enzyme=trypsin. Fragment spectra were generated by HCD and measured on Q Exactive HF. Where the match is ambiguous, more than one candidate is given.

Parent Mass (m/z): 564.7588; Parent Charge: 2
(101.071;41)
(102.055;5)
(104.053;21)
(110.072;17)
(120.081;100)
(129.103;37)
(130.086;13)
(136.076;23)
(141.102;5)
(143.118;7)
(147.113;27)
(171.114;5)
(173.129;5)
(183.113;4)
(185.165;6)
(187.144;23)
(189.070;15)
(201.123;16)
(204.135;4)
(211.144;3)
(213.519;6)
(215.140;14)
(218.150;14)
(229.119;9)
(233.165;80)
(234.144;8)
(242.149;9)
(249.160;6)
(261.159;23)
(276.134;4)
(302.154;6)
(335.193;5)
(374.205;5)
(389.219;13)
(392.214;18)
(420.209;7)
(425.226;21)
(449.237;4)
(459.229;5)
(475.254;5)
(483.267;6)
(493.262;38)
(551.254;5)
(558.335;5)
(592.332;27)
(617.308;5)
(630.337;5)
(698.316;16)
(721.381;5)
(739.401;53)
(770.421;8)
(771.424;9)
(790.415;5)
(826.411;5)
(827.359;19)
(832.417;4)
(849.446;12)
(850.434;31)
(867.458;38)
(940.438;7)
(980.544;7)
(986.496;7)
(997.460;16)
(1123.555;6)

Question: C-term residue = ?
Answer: Lysine (K).

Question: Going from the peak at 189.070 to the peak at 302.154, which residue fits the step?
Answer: Taking the difference yields 113.084, in agreement with leucine or isoleucine (L/I), residue mass 113.084.

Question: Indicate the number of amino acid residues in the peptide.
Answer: 10 residues long.

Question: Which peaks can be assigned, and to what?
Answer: 102.06 -> Imm-E, 104.05 -> Imm-M, 120.08 -> Imm-F, 129.10 -> y1-H2O, 130.09 -> y1-NH3, 147.11 -> y1, 189.07 -> b2, 201.12 -> y2-NH3, 218.15 -> y2, 302.15 -> b3, 420.21 -> y4, 551.25 -> y5, 698.32 -> y6, 827.36 -> y7, 940.44 -> y8, 997.46 -> y9

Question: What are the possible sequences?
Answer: MGIEFMSDAK - 99%

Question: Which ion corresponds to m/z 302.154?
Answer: Ion: b3. m/z: 302.154. Corresponds to the first 3 residues (MGI), charge 1+.

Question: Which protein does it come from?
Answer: WASP family, member 3 (Wasf3, A0A571BF78), residues 49 to 58.

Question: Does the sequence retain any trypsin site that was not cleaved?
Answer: Zero.